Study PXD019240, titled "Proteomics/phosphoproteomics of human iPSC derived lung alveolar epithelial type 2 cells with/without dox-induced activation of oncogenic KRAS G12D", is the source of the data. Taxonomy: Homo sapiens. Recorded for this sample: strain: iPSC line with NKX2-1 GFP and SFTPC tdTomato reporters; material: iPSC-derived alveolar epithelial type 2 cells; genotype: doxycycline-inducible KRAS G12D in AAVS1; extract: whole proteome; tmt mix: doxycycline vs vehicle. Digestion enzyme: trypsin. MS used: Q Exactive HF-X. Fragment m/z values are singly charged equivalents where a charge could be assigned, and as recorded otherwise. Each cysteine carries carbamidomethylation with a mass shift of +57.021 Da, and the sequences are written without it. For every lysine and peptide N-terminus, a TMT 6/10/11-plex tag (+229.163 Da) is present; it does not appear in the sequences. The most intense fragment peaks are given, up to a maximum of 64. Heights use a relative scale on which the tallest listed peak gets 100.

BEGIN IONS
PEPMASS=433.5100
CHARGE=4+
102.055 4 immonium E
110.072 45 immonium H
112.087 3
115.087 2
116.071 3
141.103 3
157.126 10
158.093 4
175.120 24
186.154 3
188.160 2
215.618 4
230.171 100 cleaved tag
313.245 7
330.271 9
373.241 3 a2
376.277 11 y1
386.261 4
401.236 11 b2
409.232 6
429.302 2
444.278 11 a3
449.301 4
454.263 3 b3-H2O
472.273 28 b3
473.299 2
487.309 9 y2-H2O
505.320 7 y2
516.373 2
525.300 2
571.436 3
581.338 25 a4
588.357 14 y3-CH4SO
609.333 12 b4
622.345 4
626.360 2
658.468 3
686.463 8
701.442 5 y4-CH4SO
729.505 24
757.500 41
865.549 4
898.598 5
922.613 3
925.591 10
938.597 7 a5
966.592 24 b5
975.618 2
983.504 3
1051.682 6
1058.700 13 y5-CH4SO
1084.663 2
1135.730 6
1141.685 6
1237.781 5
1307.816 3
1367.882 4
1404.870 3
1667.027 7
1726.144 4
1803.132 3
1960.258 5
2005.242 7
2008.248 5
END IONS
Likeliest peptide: GNAHKIM[Oxidation]EK [very strong, 99%]
Modifications: oxidation on M7
Calculated monoisotopic mass: 1730.0118 Da
Mass error: -0.5 ppm
Protein match: Succinyl-CoA:3-ketoacid coenzyme A transferase 1, mitochondrial (OXCT1, P55809)
Location: 447-455
Organism: Homo sapiens
Order not fixed by the main ion series: G1-N2, I6-M7